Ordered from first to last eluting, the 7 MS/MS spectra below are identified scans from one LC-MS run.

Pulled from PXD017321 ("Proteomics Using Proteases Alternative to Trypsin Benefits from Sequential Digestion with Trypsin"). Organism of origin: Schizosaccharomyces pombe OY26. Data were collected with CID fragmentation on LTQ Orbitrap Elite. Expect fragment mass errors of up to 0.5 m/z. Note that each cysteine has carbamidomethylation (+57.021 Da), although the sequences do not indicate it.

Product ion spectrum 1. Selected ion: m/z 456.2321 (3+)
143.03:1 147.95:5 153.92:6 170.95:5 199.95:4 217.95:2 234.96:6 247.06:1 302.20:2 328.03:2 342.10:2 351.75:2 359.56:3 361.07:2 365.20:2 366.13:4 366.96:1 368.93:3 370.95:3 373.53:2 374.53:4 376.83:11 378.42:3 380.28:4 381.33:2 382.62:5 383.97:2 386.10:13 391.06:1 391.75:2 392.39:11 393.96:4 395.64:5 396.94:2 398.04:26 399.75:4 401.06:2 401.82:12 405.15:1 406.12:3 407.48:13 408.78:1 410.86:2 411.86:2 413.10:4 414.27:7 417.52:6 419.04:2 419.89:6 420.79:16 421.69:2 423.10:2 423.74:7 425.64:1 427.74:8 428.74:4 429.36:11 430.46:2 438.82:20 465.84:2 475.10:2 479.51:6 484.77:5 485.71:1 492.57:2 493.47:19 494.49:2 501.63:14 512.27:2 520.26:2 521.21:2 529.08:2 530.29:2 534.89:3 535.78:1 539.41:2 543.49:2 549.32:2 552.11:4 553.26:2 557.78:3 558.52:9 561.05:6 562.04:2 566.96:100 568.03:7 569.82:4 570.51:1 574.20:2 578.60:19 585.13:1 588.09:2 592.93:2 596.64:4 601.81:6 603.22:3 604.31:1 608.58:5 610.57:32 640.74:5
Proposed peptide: SM(ox)MAKAKKNNVE, high
Organism: Schizosaccharomyces pombe
Ion assignments: 401.82 y7 2+; 407.48 b11 3+; 501.63 y9 2+; 566.96 y10 2+; 603.22 y5; 604.31 y5 13C; 610.57 b11 2+

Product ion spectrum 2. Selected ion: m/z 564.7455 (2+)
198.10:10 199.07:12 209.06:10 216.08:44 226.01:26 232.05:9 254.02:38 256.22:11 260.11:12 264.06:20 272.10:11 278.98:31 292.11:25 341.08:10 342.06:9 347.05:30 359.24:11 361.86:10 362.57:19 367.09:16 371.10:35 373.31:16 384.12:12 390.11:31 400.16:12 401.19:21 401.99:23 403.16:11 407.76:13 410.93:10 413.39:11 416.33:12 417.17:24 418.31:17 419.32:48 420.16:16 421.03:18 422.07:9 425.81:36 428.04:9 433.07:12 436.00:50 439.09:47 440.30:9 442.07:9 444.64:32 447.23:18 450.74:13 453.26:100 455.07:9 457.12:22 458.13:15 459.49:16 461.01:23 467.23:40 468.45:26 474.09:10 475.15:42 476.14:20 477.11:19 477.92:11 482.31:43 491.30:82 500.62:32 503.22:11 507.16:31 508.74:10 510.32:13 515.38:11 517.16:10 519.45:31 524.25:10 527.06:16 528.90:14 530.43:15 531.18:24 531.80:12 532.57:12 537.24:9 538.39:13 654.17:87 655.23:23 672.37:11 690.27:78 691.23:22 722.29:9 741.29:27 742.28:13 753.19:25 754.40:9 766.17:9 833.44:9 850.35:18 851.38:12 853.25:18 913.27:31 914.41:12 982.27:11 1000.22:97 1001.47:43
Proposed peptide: KSCVSKCME, high
Organism: Schizosaccharomyces pombe
Ion assignments: 198.10 b2-H2O; 199.07 b2-NH3; 216.08 b2; 278.98 y2; 421.03 y3-H2O; 425.81 b7 2+; 439.09 y3; 457.12 b4-H2O or y7 2+; 475.15 b4; 491.30 b8 2+; 500.62 y8 2+; 654.17 y5; 655.23 y5 13C; 690.27 b6; 691.23 b6 13C; 753.19 y6; 850.35 b7; 851.38 b7 13C; 913.27 y7; 914.41 y7 13C; 982.27 y8-H2O; 1000.22 y8

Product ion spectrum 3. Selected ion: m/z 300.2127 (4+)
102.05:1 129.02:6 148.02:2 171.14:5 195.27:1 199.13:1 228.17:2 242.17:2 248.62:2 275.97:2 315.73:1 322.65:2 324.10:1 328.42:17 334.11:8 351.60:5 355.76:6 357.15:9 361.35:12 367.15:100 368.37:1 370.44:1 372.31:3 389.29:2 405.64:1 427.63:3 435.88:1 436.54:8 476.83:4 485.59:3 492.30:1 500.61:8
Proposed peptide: VVKKLLKLKE, high
Organism: Schizosaccharomyces pombe
Ion assignments: 171.14 a2; 334.11 y8 3+; 361.35 y9-H2O 3+ or y9-NH3 3+; 367.15 y9 3+; 389.29 y3; 436.54 y7 2+; 500.61 y8 2+

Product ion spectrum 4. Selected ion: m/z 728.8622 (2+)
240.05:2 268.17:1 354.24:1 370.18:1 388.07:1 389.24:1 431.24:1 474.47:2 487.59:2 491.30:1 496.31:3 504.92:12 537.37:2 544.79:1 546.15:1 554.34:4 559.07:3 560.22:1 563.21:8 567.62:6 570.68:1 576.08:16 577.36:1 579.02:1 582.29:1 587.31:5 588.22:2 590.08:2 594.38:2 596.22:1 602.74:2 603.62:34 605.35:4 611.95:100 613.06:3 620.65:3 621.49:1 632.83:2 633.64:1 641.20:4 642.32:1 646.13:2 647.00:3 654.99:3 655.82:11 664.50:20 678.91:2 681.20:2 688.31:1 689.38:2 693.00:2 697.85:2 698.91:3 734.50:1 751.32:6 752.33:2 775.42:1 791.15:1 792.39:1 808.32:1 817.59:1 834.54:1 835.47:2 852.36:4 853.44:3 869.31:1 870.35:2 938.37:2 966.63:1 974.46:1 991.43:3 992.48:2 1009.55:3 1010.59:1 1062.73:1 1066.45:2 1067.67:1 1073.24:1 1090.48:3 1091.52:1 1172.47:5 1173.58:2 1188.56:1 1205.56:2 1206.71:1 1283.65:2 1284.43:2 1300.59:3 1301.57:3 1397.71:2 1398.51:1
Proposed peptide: RQYGVFTRVDSE, high
Organism: Schizosaccharomyces pombe
Ion assignments: 504.92 b8 2+ or b4; 576.08 a5; 605.35 y5; 611.95 b10 2+; 655.82 b11 2+; 689.38 y6-NH3; 751.32 b6; 752.33 b6 13C; 852.36 b7; 1009.55 y9; 1010.59 y9 13C; 1090.48 b9-NH3; 1091.52 b9-NH3 13C; 1172.47 y10; 1173.58 y10 13C; 1300.59 y11; 1301.57 y11 13C

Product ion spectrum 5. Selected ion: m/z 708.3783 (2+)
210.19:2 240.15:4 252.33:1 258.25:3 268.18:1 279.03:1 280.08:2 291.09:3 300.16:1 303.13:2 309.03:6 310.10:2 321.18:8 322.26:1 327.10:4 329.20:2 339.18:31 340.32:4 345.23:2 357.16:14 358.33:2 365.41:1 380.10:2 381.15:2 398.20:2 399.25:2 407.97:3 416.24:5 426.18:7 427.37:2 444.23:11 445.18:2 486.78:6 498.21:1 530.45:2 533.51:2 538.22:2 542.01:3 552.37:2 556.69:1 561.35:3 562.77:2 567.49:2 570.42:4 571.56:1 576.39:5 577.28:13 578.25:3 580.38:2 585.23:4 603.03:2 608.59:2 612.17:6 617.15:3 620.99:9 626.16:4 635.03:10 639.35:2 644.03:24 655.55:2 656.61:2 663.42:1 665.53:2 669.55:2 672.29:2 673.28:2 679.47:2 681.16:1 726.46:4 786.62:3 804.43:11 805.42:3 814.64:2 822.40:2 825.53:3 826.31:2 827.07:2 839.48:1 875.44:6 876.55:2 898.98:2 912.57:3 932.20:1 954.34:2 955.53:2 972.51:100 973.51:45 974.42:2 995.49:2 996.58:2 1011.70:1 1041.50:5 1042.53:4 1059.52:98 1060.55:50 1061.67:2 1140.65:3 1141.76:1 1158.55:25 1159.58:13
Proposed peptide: (ac)-SKVSPANIRSSVE, high
Organism: Schizosaccharomyces pombe
Ion assignments: 240.15 b2-H2O; 258.25 b2; 339.18 b3-H2O; 357.16 b3; 358.33 b3 13C; 416.24 a4; 426.18 b4-H2O; 427.37 b4-H2O 13C; 444.23 b4; 445.18 b4 13C; 486.78 y9 2+; 577.28 y5; 578.25 y5 13C; 612.17 b6; 635.03 b12 2+ or y12-H2O 2+; 644.03 y12 2+; 672.29 y6-H2O; 726.46 b7; 804.43 y7; 805.42 y7 13C; 875.44 y8; 876.55 y8 13C; 972.51 y9; 973.51 y9 13C; 1041.50 y10-H2O; 1059.52 y10; 1060.55 y10 13C; 1140.65 y11-H2O; 1141.76 y11-H2O 13C; 1158.55 y11; 1159.58 y11 13C

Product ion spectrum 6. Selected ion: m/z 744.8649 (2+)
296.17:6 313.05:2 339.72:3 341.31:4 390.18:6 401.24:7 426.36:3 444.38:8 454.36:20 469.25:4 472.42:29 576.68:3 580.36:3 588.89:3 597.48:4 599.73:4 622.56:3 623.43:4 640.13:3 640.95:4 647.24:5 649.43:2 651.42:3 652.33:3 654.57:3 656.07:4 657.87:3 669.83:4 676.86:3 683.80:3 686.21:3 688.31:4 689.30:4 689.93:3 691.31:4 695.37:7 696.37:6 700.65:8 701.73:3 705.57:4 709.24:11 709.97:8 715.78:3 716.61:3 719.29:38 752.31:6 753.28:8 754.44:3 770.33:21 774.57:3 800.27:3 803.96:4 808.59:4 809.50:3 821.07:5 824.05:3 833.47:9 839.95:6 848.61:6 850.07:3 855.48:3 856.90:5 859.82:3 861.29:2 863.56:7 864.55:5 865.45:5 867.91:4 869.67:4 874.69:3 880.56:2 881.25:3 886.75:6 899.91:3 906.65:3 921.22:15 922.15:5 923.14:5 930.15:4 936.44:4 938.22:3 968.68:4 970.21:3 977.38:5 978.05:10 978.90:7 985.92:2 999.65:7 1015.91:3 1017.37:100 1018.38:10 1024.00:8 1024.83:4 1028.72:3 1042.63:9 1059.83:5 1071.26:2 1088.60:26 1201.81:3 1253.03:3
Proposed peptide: SSILAPSNPPFETE, fairly high
Organism: Schizosaccharomyces pombe
Ion assignments: 401.24 b4; 454.36 b5-H2O; 472.42 b5; 719.29 y6; 752.31 b8-H2O; 770.33 b8; 833.47 y7; 1017.37 y9; 1018.38 y9 13C; 1088.60 y10

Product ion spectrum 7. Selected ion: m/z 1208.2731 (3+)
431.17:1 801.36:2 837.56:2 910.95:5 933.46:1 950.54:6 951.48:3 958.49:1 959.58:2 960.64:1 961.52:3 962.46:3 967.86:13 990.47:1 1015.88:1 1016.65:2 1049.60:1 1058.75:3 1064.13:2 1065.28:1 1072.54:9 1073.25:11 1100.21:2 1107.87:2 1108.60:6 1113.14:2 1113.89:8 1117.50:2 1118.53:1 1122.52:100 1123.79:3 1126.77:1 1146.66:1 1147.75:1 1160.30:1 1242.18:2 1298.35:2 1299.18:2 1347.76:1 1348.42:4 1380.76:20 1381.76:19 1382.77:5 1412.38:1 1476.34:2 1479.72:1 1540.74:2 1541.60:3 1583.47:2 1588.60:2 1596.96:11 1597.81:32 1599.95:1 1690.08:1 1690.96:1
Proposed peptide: TYDQEHLDDNRVLGYNPLVPAALVQQEIPVSE, fairly high
Organism: Schizosaccharomyces pombe
Ion assignments: 967.86 b16 2+; 1072.54 b18 2+; 1113.14 b19-H2O 2+; 1113.89 b19-NH3 2+; 1122.52 b19 2+; 1123.79 y10-H2O; 1298.35 b23 2+; 1380.76 y13; 1381.76 y13 13C; 1540.74 b27 2+; 1596.96 b28 2+